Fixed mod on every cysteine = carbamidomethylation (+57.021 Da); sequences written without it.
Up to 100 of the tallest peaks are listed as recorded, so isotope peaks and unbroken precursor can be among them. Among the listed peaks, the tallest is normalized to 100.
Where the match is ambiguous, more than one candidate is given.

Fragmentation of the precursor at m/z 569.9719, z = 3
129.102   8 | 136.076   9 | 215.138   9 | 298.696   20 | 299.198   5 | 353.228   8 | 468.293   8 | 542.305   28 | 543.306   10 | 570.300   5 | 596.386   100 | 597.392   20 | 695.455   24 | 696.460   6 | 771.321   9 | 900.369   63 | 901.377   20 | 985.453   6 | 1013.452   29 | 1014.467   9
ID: RPGTDDEEIVPVRPK
Reliability: 0.90
Mods: none
Theoretical neutral mass: 1706.8951 Da
Precursor error: -0.7 ppm
Matched intensity: 80%
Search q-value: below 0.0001
Source protein: Glycerol-3-phosphate dehydrogenase [NAD(+)] (CHLRE_10g421700v5, A0A2K3D977)
Order not fixed by the main ion series: R1-E7, P11-K15
Marked peaks: y1-H2O+ (129.102), y5++ (298.696), y5++ iso1 (299.198), internal-PVR (353.228), y5+ (596.386), y5+ iso1 (597.392), y6+ (695.455), y6+ iso1 (696.460), b7+ (771.321), b8+ (900.369), b8+ iso1 (901.377), a9+ (985.453), b9+ (1013.452)

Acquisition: Taxonomy: Chlamydomonas reinhardtii. Conditions of this sample: material: soluble secretome of mating gametes; extract: SDS-PAGE gel slice, tryptic digest. The proteins had been digested by trypsin. Acquisition instrument: Orbitrap Fusion.